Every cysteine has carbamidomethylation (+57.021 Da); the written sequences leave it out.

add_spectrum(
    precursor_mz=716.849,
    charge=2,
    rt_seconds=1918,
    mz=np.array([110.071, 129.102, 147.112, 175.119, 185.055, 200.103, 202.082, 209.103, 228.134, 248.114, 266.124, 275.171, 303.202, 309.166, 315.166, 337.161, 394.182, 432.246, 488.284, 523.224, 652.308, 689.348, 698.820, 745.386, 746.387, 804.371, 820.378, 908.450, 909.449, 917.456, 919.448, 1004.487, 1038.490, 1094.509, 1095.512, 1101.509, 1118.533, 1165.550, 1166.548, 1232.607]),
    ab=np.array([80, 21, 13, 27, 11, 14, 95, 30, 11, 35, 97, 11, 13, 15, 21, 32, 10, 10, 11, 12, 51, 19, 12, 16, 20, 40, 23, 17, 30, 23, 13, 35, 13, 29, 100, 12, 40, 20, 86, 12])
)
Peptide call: SNLNSLDEQEGVK (prob. 99%)
Mods: none | Elemental formula: C58H97N17O25 | Monoisotopic mass: 1431.6842 Da | Protein match: Gamma-glutamylcyclotransferase (GGCT, O75223) | Location: 89-101 | Species: Homo sapiens | Observed mass: 1431.683 Da | Residues whose order the peaks leave open: S1-N2, E8-Q9, G11-V12
Ions assigned: 147.112 [y1]; 303.202 [y3]; 432.246 [y4]; 689.348 [y6]; 804.371 [y7]; 917.456 [y8]; 1004.487 [y9]; 1118.533 [y10]; 202.082 [b2]; 315.166 [b3]; 129.102 [y1-H2O]; 1101.509 [y10-NH3]; 185.055 [b2-NH3]

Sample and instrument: This one is from Homo sapiens. Label-free LC-MS/MS profiling of the normal human proteome across histologically normal tissues and organs collected at autopsy, combined with biological fluid data from healthy individuals. Tissues were pooled by tissue type and processed in duplicate; the runs here cover two brain regions. Pulverized frozen autopsy tissue extracted with 0.2% RapiGest in ammonium bicarbonate, pooled by tissue type, reduced with DTT, alkylated with iodoacetamide, trypsin digested; label-free LC-MS/MS on Q Exactive HF-X. The peptides come from proteins digested with trypsin. Fragmentation | HCD.